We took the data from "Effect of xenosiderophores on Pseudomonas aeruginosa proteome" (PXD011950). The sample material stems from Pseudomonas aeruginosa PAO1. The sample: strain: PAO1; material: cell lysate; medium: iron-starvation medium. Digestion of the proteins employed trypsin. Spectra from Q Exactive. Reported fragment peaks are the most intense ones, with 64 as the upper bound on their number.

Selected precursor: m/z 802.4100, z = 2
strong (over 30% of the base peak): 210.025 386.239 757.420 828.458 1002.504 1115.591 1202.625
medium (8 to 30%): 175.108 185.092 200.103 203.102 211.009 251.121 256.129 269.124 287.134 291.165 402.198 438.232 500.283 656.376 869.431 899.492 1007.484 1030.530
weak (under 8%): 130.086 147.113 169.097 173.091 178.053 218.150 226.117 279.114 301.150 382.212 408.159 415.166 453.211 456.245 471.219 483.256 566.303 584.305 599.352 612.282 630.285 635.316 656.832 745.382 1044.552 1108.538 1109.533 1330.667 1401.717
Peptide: TTAQSICAATGVNPAAK (prob. 99%)
Formula: C66H114N20O24S; Monoisotopic mass: 1602.8036 Da; Precursor mass error: +1.2 ppm; Bond coverage: 14 of 16; Protein match: Small ribosomal subunit protein uS13 (rpsM, Q9HWF7); Position in protein: 28-44; Taxon: Pseudomonas aeruginosa; Stretches of unproven order: P14-A15
Matched peaks:
* 1002.504 = y11
* 1202.625 = y13
* 386.239 = y4
* 757.420 = y8
* 1115.591 = y12
* 828.458 = y9
* 899.492 = y10
* 500.283 = y5
* 656.376 = y7
* 256.129 = b3-H2O
* 203.102 = b2
* 185.092 = b2-H2O
* 200.103 = AQ internal
* 175.108 = a2
* 402.198 = b4
* 269.124 = AQS-H2O internal
* 287.134 = AQS internal
* 471.219 = b5-H2O
* 130.086 = y1-NH3
* 1330.667 = y14
* 656.832 = y14-H2O^2
* 301.150 = TAQ internal
* 147.113 = y1
* 173.091 = TA internal
* 584.305 = b6-H2O
* 218.150 = y2
* 1401.717 = y15
* 169.097 = PA internal
* 483.256 = y5-NH3
* 382.212 = VNPA internal
* 599.352 = y6